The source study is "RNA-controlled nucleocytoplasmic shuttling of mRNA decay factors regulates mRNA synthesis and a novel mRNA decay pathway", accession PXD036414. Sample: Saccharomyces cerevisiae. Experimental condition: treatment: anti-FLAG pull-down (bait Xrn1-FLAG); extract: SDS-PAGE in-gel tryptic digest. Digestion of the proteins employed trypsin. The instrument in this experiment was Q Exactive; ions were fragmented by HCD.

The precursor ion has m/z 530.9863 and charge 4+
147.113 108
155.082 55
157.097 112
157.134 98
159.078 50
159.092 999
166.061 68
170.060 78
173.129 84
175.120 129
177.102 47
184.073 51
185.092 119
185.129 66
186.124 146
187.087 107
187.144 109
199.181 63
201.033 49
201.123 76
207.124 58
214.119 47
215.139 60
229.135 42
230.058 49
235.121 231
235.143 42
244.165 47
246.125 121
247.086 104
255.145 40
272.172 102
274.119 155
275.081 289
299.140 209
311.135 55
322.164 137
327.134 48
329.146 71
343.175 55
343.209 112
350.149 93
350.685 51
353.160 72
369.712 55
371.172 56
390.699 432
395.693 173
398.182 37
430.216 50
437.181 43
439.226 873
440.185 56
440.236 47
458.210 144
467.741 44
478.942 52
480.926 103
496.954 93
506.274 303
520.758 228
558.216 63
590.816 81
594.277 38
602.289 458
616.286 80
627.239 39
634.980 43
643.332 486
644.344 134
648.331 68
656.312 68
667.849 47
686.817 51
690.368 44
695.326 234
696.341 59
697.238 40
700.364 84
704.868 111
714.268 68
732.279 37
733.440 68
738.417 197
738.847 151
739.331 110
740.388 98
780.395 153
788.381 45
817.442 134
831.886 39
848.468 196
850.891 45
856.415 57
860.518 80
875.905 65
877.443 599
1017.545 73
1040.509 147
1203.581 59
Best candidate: [+57.0215]-GC[+57.0215]PSWSWYYPHHYAPR - high, 85%
Mods: carbamidomethylation on the N-terminus and carbamidomethylation on C2
Formula: C100H125N27O24S
Theoretical neutral mass: 2119.9111 Da
Bonds covered: 13 of 15
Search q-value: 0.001
Protein match: 5'-3' exoribonuclease 1 (XRN1, P22147)
Position in protein: 551-566
Identified fragments: W immonium = 159.092, y7^2 = 439.226, y7 = 877.443, y5 = 643.332, y9^2 = 602.289, y6^2 = 390.699, y4 = 506.274, b2 = 275.081, y10^2 = 695.326, int. PH = 235.121, y8^2 = 520.758, int. YY-CO = 299.140, int. SW = 274.119, y6 = 780.395, y11^2 = 738.847, y8 = 1040.509, y1 = 175.120, int. SW-CO = 246.125, int. PS = 185.092, int. PS-CO = 157.097, y3 = 343.209, a2 = 247.086, y2 = 272.172, int. WY = 350.149, y14^3 = 616.286, int. PSW-H2O = 353.160, b6-H2O = 714.268, y9 = 1203.581, int. PH-CO = 207.124, int. PSW = 371.172, y10-NH3^2 = 686.817, int. YY = 327.134, int. SWY = 437.181, y2-NH3 = 255.145, b5-H2O = 627.239, y12^2 = 831.886, int. YPH = 398.182, b6 = 732.279